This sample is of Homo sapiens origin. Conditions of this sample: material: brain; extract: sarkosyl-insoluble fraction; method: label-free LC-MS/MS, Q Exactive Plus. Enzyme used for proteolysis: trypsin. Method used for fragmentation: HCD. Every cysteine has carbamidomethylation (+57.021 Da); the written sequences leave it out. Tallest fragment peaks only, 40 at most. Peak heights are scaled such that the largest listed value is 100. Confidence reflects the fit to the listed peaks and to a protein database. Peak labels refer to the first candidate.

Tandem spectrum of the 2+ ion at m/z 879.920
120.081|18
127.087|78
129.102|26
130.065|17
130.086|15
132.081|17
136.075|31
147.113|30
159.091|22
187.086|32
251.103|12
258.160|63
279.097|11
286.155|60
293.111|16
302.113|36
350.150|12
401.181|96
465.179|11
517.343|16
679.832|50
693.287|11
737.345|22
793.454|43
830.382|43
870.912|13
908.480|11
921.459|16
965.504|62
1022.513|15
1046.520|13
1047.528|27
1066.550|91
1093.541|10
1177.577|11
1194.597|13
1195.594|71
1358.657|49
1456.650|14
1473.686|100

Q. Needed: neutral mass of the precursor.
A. The value is 1757.825 Da, the product of (m/z − 1.00728) and 2.

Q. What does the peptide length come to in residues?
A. Its length is 14 residues.

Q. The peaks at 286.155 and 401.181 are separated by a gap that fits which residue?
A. A gap of 115.026 fits aspartate (D), residue mass 115.027.

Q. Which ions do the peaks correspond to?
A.
mz,ion
147.11,y1
517.34,y4
793.45,y6
908.48,y7
965.50,y8
1066.55,y9
1195.59,y10
1358.66,y11
679.83,y11++
1473.69,y12
737.35,y12++
830.38,y13++
286.16,b2
401.18,b3
693.29,b5
129.10,y1-H2O
130.09,y1-NH3
1177.58,y10-H2O
1456.65,y12-NH3
258.16,a2
870.91,precursor-H2O++
251.10,DY-CO internal
279.10,DY internal
293.11,YE internal
302.11,WD internal
465.18,WDY internal
120.08,F immonium
136.08,Y immonium
159.09,W immonium

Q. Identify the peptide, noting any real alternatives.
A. VWDYETGDFERTLK
ID confidence: almost certain, 99%
Other candidates: -